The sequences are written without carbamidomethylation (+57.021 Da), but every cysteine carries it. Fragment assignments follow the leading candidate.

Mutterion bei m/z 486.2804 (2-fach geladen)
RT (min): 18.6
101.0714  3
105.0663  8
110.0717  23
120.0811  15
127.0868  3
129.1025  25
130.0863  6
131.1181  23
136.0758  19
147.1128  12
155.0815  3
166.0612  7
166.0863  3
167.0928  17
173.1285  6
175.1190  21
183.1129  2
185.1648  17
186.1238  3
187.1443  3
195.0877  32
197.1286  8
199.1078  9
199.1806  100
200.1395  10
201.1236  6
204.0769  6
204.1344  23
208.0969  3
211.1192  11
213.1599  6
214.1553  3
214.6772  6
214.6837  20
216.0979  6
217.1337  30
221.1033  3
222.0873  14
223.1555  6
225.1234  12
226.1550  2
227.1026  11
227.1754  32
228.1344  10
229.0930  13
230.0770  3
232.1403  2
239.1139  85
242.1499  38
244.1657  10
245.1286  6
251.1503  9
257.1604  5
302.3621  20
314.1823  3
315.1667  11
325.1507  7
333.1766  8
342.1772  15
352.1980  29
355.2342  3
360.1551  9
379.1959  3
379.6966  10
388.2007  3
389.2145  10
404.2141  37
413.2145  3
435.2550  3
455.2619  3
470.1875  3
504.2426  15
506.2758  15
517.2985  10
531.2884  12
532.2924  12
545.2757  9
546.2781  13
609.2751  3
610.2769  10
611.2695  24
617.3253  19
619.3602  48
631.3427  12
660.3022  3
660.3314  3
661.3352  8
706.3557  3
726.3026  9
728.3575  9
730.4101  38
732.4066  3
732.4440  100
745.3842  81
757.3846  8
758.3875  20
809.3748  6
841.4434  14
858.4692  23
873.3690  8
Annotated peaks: 147.1128 = y1 +K, 204.1344 = y2 +G, 333.1766 = y3 +E, 404.2141 = y4 +A, 517.2985 = y5 +I, 631.3427 = y6 +N, 745.3842 = y7 +N, 858.4692 = y8 +L, 227.1754 = b2 +LL, 455.2619 = b4 +NN, 129.1025 = y1-H2O, 130.0863 = y1-NH3, 186.1238 = y2-H2O, 315.1667 = y3-H2O, 728.3575 = y7-NH3, 841.4434 = y8-NH3, 199.1806 = a2, 342.1772 = internal LNN, 413.2145 = internal NNIA
Peptide call: LLNNIAEGK, probability 0.99
PTMs: none
Chemical formula: C42H74N12O14
Calculated mass: 970.5447 Da
Precursor error: +1.5 ppm
Precursor neutral mass: 970.546 Da
Peptide ends: one end was not made by the enzyme
Stretches of unproven order: none

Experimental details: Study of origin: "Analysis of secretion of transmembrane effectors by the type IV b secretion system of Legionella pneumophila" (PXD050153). The material is from Legionella pneumophila. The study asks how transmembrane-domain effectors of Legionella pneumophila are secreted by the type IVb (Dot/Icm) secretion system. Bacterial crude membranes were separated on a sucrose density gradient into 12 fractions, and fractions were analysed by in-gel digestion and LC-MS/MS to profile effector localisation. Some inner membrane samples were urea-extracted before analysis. Digestion enzyme: trypsin. Measured on Q Exactive (HCD).